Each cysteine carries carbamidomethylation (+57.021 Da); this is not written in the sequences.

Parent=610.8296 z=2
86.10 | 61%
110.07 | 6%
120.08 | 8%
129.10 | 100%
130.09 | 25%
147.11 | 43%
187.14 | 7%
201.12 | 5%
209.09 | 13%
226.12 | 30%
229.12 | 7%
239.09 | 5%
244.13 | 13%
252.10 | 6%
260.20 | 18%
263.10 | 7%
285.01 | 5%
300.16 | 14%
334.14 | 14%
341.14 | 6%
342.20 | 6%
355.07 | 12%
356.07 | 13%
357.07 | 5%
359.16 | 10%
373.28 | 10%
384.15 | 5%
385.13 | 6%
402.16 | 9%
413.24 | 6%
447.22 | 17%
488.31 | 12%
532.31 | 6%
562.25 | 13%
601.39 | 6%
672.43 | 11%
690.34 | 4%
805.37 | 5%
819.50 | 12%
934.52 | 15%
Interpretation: [+43.0058]-DKDFAIDIIK
Confidence in the match: 0.99
Next best: none found
Error: -0.2 ppm | Bond coverage: 8 of 9
Fragment matches:
86.10: imm. L/I
120.08: imm. F
129.10: y1-H2O
130.09: y1-NH3
147.11: y1
201.12: ID-CO internal
229.12: ID internal
244.13: KD internal
260.20: y2
263.10: DF internal
300.16: AID internal
334.14: DFA internal
342.20: IDI internal
373.28: y3
384.15: b3-H2O
385.13: b3-NH3
402.16: b3
413.24: AIDI internal
447.22: DFAI internal
488.31: y4
601.39: y5
672.43: y6
819.50: y7
934.52: y8

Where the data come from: Species: Homo sapiens. Recorded for this sample: material: lung tissue; clinical group: lung squamous cell carcinoma tumor; method: label-free LC-MS/MS, Q Exactive, basic reversed-phase fractionation; fraction: bRPLC fraction 12. Cleavage enzyme: trypsin. Fragmentation technique: HCD.